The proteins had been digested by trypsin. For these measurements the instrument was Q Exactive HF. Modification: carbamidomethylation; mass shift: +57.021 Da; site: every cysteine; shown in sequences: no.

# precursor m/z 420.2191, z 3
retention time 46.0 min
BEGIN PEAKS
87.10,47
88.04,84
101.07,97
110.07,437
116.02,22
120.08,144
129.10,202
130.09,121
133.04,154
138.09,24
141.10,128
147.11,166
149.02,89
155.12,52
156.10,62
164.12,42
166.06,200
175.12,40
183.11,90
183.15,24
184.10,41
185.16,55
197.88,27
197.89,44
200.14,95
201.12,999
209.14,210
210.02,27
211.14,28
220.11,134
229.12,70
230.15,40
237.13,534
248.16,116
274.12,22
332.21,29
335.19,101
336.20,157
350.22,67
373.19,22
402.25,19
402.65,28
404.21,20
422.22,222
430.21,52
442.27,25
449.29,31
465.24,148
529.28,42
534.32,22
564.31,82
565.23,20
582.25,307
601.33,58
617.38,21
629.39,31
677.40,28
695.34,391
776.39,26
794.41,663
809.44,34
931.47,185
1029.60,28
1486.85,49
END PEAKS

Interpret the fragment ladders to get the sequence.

Charge 3+ and m/z 420.2191 put the neutral mass of the precursor at 1257.635 Da.

y series, C-terminal end first, starting from the mass of water plus a proton (19.018):
y1 147.11: +128.09 = K
y2 248.16: +101.05 = T
y3 335.19: +87.03 = S
y4 422.22: +87.03 = S
y5 582.25: +160.03 = C(+57.02)
y6 695.34: +113.09 = L/I
y7 794.41: +99.07 = V
y8 931.47: +137.06 = H
Spacing between the final y ion and MH+: 327.17 = unidentified residues

The b-ion series, read from the N-terminus, with a start of 1.007 (one proton):
b2 229.12: +228.11 = a gap (could be D + L/I, or E + V, or M + P, in either order)
b4 465.24: +236.12 = a gap (could be H + V, in either order)
b5 564.31: +99.07 = V
b6 677.40: +113.09 = L/I

Across the two ladders, b 229.12 to the complement of y 931.47: 99.06 = V

Combined: [228.11]VHVLCSSTK. These steps give only the mass of each gap. L stands for leucine or isoleucine, which have the same mass.

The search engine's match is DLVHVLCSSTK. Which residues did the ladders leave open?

228.11 Da is DL, whose residues add up to 228.111.
Whole peptide: calculated 1257.639 Da, measured 1257.635.

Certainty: 99%
Assignments:
- 88.04: a1
- 110.07: immonium H
- 129.10: y1-H2O
- 130.09: y1-NH3
- 133.04: immonium C(cam)
- 147.11: y1
- 201.12: a2
- 209.14: int VH-CO
- 229.12: b2
- 230.15: y2-H2O
- 237.13: int VH
- 248.16: y2
- 274.12: int LC
- 335.19: y3
- 336.20: int VHV
- 350.22: int LVH
- 373.19: int VLC
- 404.21: y4-H2O
- 422.22: y4
- 449.29: int LVHV
- 465.24: b4
- 564.31: b5
- 565.23: y5-NH3
- 582.25: y5
- 677.40: b6
- 695.34: y6
- 776.39: y7-H2O
- 794.41: y7
- 931.47: y8